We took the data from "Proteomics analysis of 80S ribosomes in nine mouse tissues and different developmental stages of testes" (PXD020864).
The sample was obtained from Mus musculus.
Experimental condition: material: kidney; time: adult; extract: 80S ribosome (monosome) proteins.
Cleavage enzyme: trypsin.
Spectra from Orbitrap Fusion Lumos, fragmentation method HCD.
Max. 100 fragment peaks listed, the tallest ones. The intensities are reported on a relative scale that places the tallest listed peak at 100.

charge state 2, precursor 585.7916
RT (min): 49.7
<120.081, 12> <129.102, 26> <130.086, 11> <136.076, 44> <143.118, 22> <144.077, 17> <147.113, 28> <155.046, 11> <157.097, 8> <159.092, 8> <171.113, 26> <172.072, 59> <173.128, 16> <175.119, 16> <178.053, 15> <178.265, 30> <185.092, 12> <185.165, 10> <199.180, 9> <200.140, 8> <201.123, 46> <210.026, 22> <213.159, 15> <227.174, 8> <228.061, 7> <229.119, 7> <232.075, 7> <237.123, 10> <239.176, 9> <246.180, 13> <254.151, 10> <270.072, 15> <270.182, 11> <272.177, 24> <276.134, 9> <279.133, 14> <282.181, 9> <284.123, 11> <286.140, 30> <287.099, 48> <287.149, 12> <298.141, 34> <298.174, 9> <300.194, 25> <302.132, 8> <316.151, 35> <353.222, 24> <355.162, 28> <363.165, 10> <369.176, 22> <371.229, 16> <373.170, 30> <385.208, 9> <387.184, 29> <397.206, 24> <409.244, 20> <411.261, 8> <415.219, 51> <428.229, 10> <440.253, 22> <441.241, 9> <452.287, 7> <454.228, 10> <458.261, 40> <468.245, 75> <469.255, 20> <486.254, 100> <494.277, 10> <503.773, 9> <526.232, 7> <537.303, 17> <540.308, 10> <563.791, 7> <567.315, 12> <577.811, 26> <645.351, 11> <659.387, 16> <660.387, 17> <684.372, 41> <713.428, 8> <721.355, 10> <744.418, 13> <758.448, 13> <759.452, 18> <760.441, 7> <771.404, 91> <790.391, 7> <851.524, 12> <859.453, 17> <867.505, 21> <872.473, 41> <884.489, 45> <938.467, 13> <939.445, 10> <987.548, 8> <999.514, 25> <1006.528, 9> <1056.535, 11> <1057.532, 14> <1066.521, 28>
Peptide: NGDLSFQYVK (near certain)
PTMs: none | Elemental formula: C53H79N13O17 | Monoisotopic mass: 1169.5717 Da | Precursor error: -2.6 ppm | Explained intensity: 35% | Bonds covered: 9 of 9 | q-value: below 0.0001 | Protein: Glucosamine-6-phosphate deaminase 1 (Gnpda1, O88958) | Protein positions: 58-67 | Stretches of unproven order: none
Ions assigned: 120.081 Imm-F; 129.102 y1-H2O+; 130.086 y1-NH3+; 136.076 Imm-Y; 144.077 a2+; 147.113 y1+; 155.046 b2-NH3+; 172.072 b2+; 246.180 y2+; 270.072 b3-NH3+; 286.140 int GDL; 287.099 b3+; 298.141 int DLS-H2O; 316.151 int DLS; 363.165 int SFQ; 373.170 int GDLS; 409.244 y3+; 526.232 int SFQY; 537.303 y4+; 684.372 y5+; 771.404 y6+; 884.489 y7+; 999.514 y8+; 1056.535 y9+; 1057.532 y9+ isotope
Further peaks fit a co-eluting peptide: SPILVATAVAAR (2+, m/z 584.86): 175.119 y1+; 185.092 b2+; 298.174 b3+; 411.261 b4+; 659.387 y7+; 758.448 y8+